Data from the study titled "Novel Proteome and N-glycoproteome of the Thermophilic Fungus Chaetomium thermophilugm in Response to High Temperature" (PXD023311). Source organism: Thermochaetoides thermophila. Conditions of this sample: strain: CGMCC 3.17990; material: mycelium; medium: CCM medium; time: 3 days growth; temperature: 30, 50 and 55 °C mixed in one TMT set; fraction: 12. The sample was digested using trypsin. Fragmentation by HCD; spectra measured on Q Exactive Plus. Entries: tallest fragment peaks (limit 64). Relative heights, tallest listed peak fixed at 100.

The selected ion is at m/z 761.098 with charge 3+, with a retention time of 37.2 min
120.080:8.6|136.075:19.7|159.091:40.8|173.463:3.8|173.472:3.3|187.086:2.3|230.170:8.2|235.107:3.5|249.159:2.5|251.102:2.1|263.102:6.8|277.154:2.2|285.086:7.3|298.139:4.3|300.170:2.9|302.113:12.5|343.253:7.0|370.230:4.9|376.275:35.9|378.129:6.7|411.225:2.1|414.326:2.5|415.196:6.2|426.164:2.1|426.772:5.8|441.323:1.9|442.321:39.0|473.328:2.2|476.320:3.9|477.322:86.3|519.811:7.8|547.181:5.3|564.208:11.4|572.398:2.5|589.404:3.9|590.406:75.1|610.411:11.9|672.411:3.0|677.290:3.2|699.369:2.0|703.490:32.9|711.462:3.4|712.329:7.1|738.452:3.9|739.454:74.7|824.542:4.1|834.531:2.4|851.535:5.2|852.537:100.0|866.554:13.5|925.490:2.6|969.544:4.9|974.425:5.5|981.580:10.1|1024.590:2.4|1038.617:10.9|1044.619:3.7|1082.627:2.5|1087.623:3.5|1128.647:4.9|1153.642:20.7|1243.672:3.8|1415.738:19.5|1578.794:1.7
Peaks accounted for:
ion	m/z
b6	852.537
y2	477.322
y3	590.406
b5	739.454
immonium W	159.091
b2	442.321
y1	376.275
y4	703.490
b8	1153.642
immonium Y	136.075
b10	1415.738
y5	866.554
int(WD)	302.113
b4	610.411
int(WDFD)	564.208
b7	1038.617
y6	981.580
immonium F	120.080
tag ion	230.170
int(PAELWD)	712.329
b1	343.253
int(DF)	263.102
int(DFD)	378.129
int(LWD)	415.196
y7	1128.647
int(PAE)	298.139
a6	824.542
y8	1243.672
int(DF-CO)	235.107
a5	711.462
int(LW)	300.170
a2	414.326
y3-H2O	572.398
int(YL-CO)	249.159
b6-H2O	834.531
int(YL)	277.154
int(PAEL)	411.225
int(FDY)	426.164
b11	1578.794
Top hit: [TMT6plex]-LVPAELWDFDYLITK[TMT6plex] [near certain, 99%]
Explained intensity: 88%; Bonds covered: 13 of 14; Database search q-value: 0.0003; From protein: glutamate--tRNA ligase (CTHT_0024950, G0S5P0); Protein positions: 543-557